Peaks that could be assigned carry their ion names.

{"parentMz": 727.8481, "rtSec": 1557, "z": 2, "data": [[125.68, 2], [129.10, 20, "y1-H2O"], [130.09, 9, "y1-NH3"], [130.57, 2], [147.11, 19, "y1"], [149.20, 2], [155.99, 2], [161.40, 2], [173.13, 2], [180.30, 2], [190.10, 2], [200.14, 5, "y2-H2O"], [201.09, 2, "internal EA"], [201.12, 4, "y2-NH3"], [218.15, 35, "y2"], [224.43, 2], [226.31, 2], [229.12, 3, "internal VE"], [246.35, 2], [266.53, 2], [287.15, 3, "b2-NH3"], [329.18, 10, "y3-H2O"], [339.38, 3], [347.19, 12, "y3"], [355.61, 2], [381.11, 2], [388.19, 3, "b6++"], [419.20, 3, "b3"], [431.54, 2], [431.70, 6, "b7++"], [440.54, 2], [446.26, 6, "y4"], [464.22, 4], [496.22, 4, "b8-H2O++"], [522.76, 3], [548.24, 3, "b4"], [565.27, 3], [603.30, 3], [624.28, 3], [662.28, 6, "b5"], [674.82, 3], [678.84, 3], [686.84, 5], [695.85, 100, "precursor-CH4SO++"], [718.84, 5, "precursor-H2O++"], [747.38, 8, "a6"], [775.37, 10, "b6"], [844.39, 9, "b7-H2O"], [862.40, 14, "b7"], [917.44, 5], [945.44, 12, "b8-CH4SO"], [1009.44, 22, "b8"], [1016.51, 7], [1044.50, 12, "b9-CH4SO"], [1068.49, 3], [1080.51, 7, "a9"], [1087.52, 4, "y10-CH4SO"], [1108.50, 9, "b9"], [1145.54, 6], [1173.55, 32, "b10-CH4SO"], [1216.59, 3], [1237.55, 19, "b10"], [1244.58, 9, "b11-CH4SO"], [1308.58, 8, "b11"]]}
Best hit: FRDENLSM(ox)VEAK
Reliability: near certain
Also possible: none
PTMs: oxidation on M8 | Chemical formula: C61H99N17O22S | Intensity explained: 83% | Backbone bonds with an ion: 9 of 11 | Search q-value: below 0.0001 | Taxon: Flavobacterium johnsoniae

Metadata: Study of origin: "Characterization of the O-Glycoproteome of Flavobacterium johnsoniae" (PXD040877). The sample was prepared from Flavobacterium johnsoniae UW101. Sample conditions: strain: UW101; extract: SDS-PAGE gel bands, trypsin digest. The digestion used trypsin. Acquisition was done on Orbitrap Fusion Lumos.